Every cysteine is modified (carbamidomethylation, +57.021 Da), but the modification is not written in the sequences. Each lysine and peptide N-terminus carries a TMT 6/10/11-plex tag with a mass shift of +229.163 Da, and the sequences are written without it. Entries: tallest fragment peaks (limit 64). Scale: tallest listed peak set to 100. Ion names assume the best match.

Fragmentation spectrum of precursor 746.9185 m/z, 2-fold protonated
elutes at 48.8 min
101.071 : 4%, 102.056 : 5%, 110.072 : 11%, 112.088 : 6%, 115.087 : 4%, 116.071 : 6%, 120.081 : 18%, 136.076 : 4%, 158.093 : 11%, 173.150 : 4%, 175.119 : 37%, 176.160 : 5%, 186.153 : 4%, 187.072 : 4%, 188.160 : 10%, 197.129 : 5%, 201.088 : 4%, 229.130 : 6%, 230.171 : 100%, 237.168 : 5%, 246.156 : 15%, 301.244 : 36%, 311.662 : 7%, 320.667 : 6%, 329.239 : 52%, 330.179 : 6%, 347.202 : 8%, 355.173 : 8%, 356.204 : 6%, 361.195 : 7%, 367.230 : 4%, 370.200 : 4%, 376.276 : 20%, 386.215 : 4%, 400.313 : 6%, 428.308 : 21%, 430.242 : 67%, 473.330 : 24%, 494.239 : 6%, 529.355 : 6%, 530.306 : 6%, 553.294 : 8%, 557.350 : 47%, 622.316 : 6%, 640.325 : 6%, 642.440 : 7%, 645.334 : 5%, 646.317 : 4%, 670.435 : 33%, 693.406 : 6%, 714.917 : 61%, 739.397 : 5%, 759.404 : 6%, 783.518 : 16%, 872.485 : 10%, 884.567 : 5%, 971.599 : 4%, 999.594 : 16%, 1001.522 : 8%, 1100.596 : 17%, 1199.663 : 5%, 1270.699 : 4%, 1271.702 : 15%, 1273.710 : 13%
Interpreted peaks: y1 +R (175.119), y2 +A (246.156), y3 +T (347.202), y4 +M(ox) (494.239), b1 +V (329.239), b2 +V (428.308), b3 +E (557.350), b4 +I (670.435), b5 +L (783.518), b6 +T (884.567), b7 +D (999.594), y1-NH3 (158.093), y2-NH3 (229.130), y3-NH3 (330.179), y4-CH4SO (430.242), y6-CH4SO (646.317), y7-CH4SO (759.404), y8-CH4SO (872.485), y9-CH4SO (1001.522), y10-CH4SO (1100.596), a1 (301.244), a2 (400.313), a3 (529.355), a4 (642.440), a7 (971.599), parent-CH4SO++ (714.917), immonium E (102.056), immonium R-NH3 (112.088), tag ion (230.171)
Proposed peptide: VVEILTDM(ox)TAR
Assignment confidence: 99%
Alternative assignments: none in contention
PTMs: oxidation on M8
Monoisotopic mass: 1491.8170 Da
Mass error: +3.7 ppm
Matched intensity: 71%
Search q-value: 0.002
Observed mass: 1491.822 Da

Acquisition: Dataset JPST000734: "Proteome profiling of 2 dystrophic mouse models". The biological material was derived from Mus musculus. Sample details: strain: C57BL/6 background; material: tibialis anterior muscle; health: mixed: healthy and Duchenne muscular dystrophy models; multiplexed genotypes: wild type, mdx, mdx52 (3 mice each); fraction: IEF fraction 33. Digestion: trypsin. Spectra from Q Exactive, fragmentation method HCD.